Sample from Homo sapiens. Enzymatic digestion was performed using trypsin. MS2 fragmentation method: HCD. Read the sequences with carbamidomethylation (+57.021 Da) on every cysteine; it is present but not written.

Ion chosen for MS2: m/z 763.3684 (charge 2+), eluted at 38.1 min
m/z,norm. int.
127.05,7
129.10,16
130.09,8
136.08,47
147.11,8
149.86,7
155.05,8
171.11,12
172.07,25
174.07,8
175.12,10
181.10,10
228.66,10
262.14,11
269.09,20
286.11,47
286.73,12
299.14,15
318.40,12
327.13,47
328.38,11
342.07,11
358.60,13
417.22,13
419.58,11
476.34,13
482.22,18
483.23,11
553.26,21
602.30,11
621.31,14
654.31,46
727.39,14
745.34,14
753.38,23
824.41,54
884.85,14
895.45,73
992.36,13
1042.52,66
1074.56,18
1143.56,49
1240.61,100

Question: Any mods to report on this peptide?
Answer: No.

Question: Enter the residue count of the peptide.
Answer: The peptide has 15 residues.

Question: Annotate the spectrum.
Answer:
y1	147.11
y4	482.22
y5	553.26
y6	654.31
y7	753.38
y8	824.41
y9	895.45
y10	1042.52
y11	1143.56
y12	1240.61
b2	172.07
b3	286.11
y1-H2O	129.10
y1-NH3	130.09
b2-NH3	155.05
b3-NH3	269.09
int(AV)	171.11
immonium Y	136.08

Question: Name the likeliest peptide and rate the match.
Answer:
- NGNPTFAAVTAGYDK [near certain, 99%]

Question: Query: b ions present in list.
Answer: b2 and b3.

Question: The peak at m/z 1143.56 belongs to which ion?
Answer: The ion at m/z 1143.56 is y11, corresponding to the last 11 residues (TFAAVTAGYDK), charge 1+.

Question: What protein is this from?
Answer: Transmembrane protein 131 (TMEM131, Q92545), residues 1654 to 1668.